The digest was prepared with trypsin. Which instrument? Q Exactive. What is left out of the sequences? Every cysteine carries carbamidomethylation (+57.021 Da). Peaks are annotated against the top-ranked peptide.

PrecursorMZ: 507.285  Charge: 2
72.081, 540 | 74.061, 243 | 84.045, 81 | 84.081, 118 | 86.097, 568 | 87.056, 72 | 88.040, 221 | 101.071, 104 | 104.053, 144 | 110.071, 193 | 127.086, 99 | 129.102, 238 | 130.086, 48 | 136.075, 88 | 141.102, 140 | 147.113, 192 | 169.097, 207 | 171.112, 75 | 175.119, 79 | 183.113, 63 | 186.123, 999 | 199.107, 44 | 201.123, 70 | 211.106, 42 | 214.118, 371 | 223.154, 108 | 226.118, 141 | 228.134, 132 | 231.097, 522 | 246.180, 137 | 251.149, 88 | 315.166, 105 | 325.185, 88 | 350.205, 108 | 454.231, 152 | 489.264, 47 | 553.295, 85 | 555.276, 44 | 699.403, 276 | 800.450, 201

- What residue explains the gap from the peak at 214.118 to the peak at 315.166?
  Spacing 101.048 -> threonine (T), residue mass 101.048.

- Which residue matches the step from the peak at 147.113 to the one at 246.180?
  Here the gap is 99.067, a match for valine (V) with its residue mass of 99.068.

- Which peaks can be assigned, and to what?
  y1 (147.113), y2 (246.180), y6 (699.403), y6^2+ (350.205), y7 (800.450), b2 (214.118), b3 (315.166), y1-H2O (129.102), y1-NH3 (130.086), a1 (87.056), a2 (186.123), int(TP-CO) (171.112), int(VT-H2O) (183.113), int(TP) (199.107), int(VT) (201.123), int(PQ) (226.118), int(QV) (228.134), int(PQV) (325.185), int(PQVE) (454.231), int(PQVEV) (553.295), imm. V (72.081), imm. T (74.061), imm. E-H2O (84.045), imm. K-NH3 (84.081), imm. Q (101.071)

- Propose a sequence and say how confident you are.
  1. NVTPQVEVK	99%

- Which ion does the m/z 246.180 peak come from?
  m/z 246.180 is identified as y2, representing the last 2 residues (VK), charge 1+.

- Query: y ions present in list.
  y1, y2, y6 and y7.

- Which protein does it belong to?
  Ribosomal protein S7 (rps7, G9FI85), residues 68 to 76.